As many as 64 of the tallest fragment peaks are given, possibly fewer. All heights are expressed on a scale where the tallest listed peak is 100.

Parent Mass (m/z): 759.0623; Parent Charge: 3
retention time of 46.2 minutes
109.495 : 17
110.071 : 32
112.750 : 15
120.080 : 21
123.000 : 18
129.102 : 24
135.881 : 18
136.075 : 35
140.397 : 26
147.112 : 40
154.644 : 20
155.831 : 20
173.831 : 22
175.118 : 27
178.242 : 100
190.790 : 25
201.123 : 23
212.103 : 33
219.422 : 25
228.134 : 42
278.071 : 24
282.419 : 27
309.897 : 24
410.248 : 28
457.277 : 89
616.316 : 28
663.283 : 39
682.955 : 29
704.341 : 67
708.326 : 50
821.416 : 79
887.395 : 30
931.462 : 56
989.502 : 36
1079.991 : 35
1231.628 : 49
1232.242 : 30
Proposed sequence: LNDLDHIPAIELNISC[Carbamidomethyl]PNVK (0.90)
Formula: C99H163N27O32S | Share of listed intensity explained: 50% | Backbone bonds with an ion: 9 of 19 | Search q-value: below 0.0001 | Measured neutral mass: 2274.165 Da | Order taken from the database: L1-N2, D3-H6, P8-A9, I10-E11, N13-I14, S15-C16, P17-V19
Fragment annotation: 147.112 = y1; 457.277 = y4; 704.341 = y6; 931.462 = y8; 228.134 = b2; 708.326 = b6; 821.416 = b7; 989.502 = b9; 1231.628 = b11; 616.316 = b11 2+; 129.102 = y1-H2O; 201.123 = int(IS); 212.103 = int(PN); 110.071 = H immonium

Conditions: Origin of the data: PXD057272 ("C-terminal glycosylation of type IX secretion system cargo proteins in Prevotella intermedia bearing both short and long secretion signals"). The origin of the sample is Prevotella intermedia ATCC 25611 = DSM 20706. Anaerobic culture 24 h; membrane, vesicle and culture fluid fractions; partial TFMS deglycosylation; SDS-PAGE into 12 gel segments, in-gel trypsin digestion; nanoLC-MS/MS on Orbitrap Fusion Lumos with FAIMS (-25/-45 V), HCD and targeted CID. Sample details: strain: ATCC 25611; medium: brain-heart infusion and tryptic soy broth with hemin, vitamin K and cysteine; time: 24 h growth. Protease used: trypsin. Acquired on Orbitrap Fusion Lumos.